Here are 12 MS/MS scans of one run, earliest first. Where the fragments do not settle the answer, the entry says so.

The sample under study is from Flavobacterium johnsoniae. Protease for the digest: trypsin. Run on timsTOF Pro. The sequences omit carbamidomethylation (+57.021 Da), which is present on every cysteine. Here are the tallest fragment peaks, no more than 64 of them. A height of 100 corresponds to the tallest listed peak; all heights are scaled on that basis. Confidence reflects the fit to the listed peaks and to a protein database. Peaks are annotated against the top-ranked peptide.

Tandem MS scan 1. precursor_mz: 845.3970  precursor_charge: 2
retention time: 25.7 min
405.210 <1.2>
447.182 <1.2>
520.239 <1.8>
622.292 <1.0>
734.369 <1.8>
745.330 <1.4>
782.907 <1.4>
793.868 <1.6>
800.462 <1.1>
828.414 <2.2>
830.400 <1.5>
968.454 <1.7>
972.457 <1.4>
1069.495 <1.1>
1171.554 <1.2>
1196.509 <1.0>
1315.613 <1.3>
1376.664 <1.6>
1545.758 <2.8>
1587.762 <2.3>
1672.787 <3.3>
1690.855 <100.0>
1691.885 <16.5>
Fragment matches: 734.369 (y6), 968.454 (y8 +FS), 1069.495 (y9 +T), 405.210 (b3 +FKE), 520.239 (b4 +D), 1196.509 (b10-18)
Best hit: FKEDTTFSEESELK
Certainty: good, 90%

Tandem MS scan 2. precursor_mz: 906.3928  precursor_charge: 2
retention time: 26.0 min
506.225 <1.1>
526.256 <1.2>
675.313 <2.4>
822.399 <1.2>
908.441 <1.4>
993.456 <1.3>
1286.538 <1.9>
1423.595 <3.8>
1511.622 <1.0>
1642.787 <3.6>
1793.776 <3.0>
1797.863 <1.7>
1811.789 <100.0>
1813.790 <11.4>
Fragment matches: 675.313 (y5), 1286.538 (y10), 1423.595 (y11 +H), 526.256 (b5), 1811.789 (p)
Best hit: LSTSHGEFYDSYYSR
Certainty: tentative, 60%
Alternative assignments: anything else - tentative, 40%

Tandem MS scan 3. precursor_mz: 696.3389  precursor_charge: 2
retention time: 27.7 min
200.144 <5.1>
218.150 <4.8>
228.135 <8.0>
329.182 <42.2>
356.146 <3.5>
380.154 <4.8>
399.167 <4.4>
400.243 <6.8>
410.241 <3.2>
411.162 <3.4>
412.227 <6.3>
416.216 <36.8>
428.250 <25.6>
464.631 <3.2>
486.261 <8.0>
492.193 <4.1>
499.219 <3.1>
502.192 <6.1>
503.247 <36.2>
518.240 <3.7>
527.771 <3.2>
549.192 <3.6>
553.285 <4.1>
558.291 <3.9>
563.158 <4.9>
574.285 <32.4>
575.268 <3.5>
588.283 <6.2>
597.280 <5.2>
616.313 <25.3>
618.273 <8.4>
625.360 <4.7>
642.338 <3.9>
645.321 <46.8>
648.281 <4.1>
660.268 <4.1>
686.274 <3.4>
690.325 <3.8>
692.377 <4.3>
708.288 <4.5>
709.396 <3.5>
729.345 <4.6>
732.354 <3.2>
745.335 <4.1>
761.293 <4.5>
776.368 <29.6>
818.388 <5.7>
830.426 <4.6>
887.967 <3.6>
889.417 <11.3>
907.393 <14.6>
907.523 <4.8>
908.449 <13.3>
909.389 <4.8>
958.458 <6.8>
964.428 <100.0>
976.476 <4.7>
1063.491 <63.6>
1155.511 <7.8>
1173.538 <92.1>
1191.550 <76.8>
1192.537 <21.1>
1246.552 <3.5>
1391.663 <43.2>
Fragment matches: 416.216 (y4), 503.247 (y5 +S), 574.285 (y6 +A), 645.321 (y7 +A), 776.368 (y8 +M), 907.393 (y9 +M), 964.428 (y10 +G), 1063.491 (y11 +V), 1191.550 (y12 +Q), 329.182 (b3 +TVQ), 428.250 (b4 +V), 616.313 (b6 +GM), 818.388 (b8 +MA), 889.417 (b9 +A), 1173.538 (y12-18), 410.241 (b4-18), 729.345 (b7-18), 958.458 (b10-18), 1391.663 (p), 228.135 (int. VQ)
Best hit: TVQVGMMAASPDGK
Certainty: firm, 99%

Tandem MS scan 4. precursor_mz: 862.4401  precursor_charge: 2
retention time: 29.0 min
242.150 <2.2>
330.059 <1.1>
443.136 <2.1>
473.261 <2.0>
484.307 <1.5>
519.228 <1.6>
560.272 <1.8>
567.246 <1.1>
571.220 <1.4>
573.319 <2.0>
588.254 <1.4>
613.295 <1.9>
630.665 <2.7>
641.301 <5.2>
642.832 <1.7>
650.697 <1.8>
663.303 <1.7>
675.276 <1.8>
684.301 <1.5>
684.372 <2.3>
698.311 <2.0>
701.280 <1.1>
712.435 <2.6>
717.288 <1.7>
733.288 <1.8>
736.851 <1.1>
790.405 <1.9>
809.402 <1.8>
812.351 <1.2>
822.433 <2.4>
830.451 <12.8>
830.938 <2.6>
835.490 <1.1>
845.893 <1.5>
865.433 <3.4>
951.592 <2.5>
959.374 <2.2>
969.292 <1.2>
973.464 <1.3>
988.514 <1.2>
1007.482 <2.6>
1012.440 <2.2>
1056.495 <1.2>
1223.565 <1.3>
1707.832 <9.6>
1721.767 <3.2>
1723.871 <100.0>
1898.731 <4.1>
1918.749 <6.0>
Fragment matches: 573.319 (y5), 865.433 (y7 +EY), 712.435 (b6), 988.514 (b8 +M[Oxidation]E), 1223.565 (y10-17), 830.451 (p-64(2+))
Best hit: KIIEDIM[Oxidation]EYGNVQR
Certainty: good, 90%

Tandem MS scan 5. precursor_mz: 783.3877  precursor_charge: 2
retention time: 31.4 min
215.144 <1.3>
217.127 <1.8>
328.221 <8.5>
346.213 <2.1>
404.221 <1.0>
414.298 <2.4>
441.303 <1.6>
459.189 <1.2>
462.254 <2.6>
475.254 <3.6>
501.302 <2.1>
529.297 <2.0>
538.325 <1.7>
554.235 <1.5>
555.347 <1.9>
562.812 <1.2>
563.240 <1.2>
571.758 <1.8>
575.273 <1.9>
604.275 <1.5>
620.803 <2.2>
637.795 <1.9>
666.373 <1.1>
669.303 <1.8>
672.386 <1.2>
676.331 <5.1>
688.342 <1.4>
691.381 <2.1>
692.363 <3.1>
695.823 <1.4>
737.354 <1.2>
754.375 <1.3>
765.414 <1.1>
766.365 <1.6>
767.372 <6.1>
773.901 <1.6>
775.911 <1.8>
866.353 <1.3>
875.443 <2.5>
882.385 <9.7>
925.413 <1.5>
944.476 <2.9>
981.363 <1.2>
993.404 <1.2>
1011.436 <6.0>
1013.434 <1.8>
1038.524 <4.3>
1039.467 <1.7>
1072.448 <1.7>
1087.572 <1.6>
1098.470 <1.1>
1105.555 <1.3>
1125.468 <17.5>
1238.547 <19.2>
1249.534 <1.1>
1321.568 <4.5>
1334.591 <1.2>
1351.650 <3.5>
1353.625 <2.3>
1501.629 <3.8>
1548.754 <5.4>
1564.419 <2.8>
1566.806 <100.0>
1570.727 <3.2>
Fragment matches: 346.213 (y3 +AQK), 475.254 (y4 +E), 767.372 (y6 +YE), 882.385 (y7 +D), 1011.436 (y8 +E), 1125.468 (y9 +N), 563.240 (y9(2+)), 1238.547 (y10 +L), 1351.650 (y11 +I), 676.331 (y11(2+)), 328.221 (b3 +TLI), 441.303 (b4 +L), 555.347 (b5 +N), 993.404 (y8-18), 554.235 (y9-18(2+)), 1334.591 (y11-17), 538.325 (b5-17), 666.373 (b6-18), 944.476 (b8-18)
Best hit: TLILNEDYEEAQK
Certainty: firm, 99%
Likely interfering peptide: KAESLYNALDESVK, charge 2, m/z 783.91; its peaks: 462.254 (y4), 529.297 (b5), 692.363 (b6), 1105.555 (b10)

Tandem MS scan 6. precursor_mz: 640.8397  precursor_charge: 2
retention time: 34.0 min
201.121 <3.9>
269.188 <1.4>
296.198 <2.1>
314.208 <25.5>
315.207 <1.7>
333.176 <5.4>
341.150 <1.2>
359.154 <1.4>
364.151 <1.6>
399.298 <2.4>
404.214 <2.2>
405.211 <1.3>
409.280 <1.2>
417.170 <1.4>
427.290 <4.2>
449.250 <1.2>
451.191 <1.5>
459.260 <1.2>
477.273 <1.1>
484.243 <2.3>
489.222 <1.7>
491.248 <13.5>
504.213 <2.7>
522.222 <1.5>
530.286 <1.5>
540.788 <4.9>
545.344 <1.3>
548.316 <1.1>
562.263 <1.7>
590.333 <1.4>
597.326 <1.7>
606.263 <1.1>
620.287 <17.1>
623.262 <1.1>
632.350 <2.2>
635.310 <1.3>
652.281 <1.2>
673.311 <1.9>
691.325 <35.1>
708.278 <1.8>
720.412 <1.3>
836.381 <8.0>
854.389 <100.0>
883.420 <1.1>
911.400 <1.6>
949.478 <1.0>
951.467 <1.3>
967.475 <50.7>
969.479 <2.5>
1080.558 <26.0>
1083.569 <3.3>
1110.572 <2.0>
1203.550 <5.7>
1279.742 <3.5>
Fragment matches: 333.176 (y3 +EGK), 404.214 (y4 +A), 491.248 (y5 +S), 620.287 (y6 +E), 691.325 (y7 +A), 854.389 (y8 +Y), 967.475 (y9 +I), 484.243 (y9(2+)), 1080.558 (y10 +L), 540.788 (y10(2+)), 597.326 (y11(2+) +I), 201.121 (b2 +SI), 314.208 (b3 +L), 427.290 (b4 +I), 673.311 (y7-18), 836.381 (y8-18), 949.478 (y9-18), 296.198 (b3-18), 409.280 (b4-18), 399.298 (a4), 359.154 (int. AESA), 364.151 (int. YAE)
Best hit: SILIYAESAEGK
Certainty: firm, 99%

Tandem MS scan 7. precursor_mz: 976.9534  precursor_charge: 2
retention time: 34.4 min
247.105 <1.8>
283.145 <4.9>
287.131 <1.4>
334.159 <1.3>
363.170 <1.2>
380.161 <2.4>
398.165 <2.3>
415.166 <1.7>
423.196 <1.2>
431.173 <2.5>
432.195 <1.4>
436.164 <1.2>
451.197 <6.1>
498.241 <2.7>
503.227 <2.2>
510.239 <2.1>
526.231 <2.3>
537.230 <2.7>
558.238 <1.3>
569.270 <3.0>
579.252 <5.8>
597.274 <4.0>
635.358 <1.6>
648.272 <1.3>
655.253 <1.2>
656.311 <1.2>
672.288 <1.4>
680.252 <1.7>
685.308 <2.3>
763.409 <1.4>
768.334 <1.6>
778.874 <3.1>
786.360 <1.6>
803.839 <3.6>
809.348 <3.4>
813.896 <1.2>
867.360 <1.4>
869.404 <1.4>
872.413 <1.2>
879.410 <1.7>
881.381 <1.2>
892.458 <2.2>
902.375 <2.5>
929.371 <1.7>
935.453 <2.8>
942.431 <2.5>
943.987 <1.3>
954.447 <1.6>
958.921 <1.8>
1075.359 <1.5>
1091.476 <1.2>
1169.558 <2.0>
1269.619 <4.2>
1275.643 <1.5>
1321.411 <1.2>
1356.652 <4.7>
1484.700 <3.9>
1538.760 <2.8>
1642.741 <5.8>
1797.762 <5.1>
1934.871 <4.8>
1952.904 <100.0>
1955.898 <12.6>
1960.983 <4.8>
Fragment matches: 763.409 (y6), 1269.619 (y10), 1356.652 (y11 +S), 1484.700 (y13 +GA), 1642.741 (y15 +SA), 398.165 (b3 +YFS), 526.231 (b5 +AG), 597.274 (b6 +A), 380.161 (b3-18), 451.197 (b4-18), 579.252 (b6-18), 881.381 (b9-18), 283.145 (a2), 569.270 (a6), 1952.904 (p)
Best hit: YFSAGASTNYQETWVTK
Certainty: good, 90%

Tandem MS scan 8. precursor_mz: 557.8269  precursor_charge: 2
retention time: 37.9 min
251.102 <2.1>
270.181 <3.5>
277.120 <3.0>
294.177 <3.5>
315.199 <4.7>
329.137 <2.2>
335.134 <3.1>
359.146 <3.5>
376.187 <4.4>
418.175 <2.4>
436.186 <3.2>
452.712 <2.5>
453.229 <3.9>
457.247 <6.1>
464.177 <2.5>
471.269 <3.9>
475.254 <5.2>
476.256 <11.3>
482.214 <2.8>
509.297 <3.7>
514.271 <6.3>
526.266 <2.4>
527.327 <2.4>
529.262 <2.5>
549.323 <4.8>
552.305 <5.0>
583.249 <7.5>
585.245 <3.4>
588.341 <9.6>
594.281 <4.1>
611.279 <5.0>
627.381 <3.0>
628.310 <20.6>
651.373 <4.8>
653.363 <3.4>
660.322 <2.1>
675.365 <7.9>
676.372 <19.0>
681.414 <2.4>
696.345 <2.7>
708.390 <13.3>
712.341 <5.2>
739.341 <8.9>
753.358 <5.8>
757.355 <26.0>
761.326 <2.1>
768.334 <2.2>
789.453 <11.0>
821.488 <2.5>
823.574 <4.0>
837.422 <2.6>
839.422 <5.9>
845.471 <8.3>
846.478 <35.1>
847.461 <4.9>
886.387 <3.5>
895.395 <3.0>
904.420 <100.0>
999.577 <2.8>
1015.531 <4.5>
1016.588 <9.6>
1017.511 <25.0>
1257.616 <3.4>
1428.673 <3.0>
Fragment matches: 376.187 (y3 +NDK), 475.254 (y4 +V), 588.341 (y5 +I), 675.365 (y6 +S), 845.471 (y8 +GL), 270.181 (b3 +VGL), 527.327 (b6 +GLS), 457.247 (y4-18), 471.269 (y9-17(2+)), 549.323 (p-17(2+))
Best hit: VGLGLSIVNDK
Certainty: good, 90%

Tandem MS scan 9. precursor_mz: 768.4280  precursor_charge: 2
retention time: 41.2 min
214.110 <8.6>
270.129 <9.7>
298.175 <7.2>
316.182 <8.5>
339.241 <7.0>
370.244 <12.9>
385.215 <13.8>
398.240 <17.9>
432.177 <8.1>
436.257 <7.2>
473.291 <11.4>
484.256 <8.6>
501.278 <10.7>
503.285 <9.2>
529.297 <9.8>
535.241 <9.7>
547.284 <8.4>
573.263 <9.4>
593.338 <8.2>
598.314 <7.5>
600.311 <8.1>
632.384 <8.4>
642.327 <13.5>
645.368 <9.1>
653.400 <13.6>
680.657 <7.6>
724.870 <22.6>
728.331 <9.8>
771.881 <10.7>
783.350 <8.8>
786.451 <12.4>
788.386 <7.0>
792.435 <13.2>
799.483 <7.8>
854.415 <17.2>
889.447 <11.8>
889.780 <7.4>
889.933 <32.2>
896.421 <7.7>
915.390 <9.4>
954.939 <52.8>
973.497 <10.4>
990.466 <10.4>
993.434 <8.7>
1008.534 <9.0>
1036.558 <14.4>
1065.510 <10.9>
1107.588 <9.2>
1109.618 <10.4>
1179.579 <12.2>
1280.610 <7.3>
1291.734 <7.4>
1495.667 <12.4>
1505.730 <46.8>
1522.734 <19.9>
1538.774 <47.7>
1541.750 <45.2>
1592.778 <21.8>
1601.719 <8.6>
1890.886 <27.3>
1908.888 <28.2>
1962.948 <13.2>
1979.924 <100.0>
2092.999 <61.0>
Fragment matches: 1036.558 (y8), 1107.588 (y9 +A), 316.182 (b3 +TTL), 298.175 (b3-18)
Best hit: TTLLANQYTLEIR
Certainty: good, 90%

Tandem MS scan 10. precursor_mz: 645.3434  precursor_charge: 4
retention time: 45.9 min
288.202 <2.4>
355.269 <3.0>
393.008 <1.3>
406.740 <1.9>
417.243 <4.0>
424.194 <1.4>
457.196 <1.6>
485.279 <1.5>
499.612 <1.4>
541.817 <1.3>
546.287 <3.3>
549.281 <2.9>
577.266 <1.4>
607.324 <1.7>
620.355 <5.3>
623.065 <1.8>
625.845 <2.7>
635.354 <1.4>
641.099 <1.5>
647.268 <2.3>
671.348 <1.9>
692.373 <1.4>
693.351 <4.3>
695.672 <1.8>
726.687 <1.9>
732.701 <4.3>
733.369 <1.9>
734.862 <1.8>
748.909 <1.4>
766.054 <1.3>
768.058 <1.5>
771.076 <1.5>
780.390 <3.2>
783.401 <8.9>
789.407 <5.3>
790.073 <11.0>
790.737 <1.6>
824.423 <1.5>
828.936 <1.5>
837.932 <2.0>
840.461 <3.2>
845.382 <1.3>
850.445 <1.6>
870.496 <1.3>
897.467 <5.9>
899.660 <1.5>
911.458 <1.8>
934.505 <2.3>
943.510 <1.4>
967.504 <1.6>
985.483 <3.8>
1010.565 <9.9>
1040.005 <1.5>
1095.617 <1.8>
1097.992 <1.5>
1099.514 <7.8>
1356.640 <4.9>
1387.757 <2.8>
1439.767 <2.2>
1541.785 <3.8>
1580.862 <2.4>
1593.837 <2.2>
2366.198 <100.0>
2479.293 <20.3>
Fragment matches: 288.202 (y2 +IR), 417.243 (y3 +E), 546.287 (y4 +E), 693.351 (y5 +F), 780.390 (y6 +S), 1099.514 (y9 +DGF), 1356.640 (y11 +KE), 732.701 (y19(3+)), 2366.198 (y21 +GI), 789.407 (y21(3+)), 2479.293 (y22 +I), 943.510 (b18(2+)), 783.401 (y13-17(2+)), 934.505 (b18-18(2+)), 641.099 (p-17(4+)), 355.269 (int. LIK)
Best hit: VIGIIDRDGGLIKEDGFSFEEIR
Certainty: good, 90%

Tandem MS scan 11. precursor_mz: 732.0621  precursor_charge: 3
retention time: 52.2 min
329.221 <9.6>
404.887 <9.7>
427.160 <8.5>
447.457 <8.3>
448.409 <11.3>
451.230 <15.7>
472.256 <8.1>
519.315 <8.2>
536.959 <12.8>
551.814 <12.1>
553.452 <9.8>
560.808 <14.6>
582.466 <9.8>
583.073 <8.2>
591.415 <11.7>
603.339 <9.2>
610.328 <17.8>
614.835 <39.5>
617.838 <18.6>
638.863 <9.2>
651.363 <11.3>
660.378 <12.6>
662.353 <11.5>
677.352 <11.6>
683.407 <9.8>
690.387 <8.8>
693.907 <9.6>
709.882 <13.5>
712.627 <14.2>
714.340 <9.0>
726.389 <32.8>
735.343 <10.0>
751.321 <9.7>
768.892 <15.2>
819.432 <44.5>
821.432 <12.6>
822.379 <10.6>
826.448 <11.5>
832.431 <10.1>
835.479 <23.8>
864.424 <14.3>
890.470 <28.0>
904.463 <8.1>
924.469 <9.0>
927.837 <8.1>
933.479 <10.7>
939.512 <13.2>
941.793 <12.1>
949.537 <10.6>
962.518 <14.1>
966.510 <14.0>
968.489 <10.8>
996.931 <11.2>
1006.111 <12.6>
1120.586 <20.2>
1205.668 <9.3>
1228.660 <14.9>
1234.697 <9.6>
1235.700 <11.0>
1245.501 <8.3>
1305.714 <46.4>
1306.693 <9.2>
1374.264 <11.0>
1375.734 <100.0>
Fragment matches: 451.230 (y3 +FER), 819.432 (y7), 890.470 (y8 +A), 1228.660 (y12), 614.835 (y12(2+)), 933.479 (y17(2+)), 329.221 (b3 +SKI), 835.479 (b7), 966.510 (b8 +M), 1120.586 (b10 +PG), 1375.734 (b13 +LAA), 472.256 (y9-18(2+)), 924.469 (y17-18(2+)), 726.389 (p-17(3+))
Best hit: SKIPVYFMPGLAASPAIFER
Certainty: good, 90%

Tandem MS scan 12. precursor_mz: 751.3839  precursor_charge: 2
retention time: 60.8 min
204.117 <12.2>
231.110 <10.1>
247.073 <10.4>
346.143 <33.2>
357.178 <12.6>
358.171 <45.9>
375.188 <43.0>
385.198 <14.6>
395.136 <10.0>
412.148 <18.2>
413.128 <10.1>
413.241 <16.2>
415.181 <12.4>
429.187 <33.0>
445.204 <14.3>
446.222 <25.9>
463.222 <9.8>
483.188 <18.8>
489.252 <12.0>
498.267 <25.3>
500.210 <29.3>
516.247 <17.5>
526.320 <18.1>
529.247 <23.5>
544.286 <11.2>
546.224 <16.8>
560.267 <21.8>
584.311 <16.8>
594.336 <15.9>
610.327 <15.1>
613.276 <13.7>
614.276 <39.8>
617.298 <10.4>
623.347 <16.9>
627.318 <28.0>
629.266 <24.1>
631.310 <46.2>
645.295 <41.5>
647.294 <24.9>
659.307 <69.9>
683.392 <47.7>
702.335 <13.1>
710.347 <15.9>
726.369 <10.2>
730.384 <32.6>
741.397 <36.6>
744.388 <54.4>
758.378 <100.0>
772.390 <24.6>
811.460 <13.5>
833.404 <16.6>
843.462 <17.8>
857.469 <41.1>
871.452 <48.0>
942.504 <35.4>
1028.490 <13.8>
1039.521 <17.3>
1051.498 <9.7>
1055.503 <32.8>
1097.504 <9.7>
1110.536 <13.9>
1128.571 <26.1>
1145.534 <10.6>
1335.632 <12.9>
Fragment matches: 375.188 (y3 +QDL), 446.222 (y4 +A), 560.267 (y5 +N), 631.310 (y6 +A), 744.388 (y7 +I), 857.469 (y8 +L), 346.143 (b3 +VMD), 445.204 (b4 +V), 516.247 (b5 +A), 645.295 (b6 +E), 758.378 (b7 +L), 871.452 (b8 +I), 942.504 (b9 +A), 357.178 (y3-18), 614.276 (y6-17), 726.369 (y7-18), 1039.521 (b10-17), 1110.536 (b11-17), 617.298 (a6), 730.384 (a7), 843.462 (a8), 413.241 (int. VAEL), 415.181 (int. DVAE)
Best hit: VMDVAELIANAQDL
Certainty: firm, 99%